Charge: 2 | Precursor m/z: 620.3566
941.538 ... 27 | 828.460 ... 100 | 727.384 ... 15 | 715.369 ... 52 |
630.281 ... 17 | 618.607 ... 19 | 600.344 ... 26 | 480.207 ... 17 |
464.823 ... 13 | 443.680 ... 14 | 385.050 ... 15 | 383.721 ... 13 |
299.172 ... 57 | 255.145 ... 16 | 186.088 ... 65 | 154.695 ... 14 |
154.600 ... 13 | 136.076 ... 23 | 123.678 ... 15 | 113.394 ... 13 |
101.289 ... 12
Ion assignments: {"600.344": "y5", "715.369": "y6", "828.460": "y7", "941.538": "y8", "186.088": "b2", "299.172": "b3", "255.145": "y2-NH3"}
Suggested sequence: ANLILDSQLPR
How sure: 99%
Elemental formula: C54H94N16O17 | Calculated monoisotopic mass: 1238.6983 Da | Measured neutral mass: 1238.699 Da | Order taken from the database: A1-N2, S7-R11

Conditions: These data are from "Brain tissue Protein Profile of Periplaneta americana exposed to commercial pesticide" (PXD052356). Sample organism: Periplaneta americana. Digested with trypsin. Data were collected with HCD fragmentation on Q Exactive.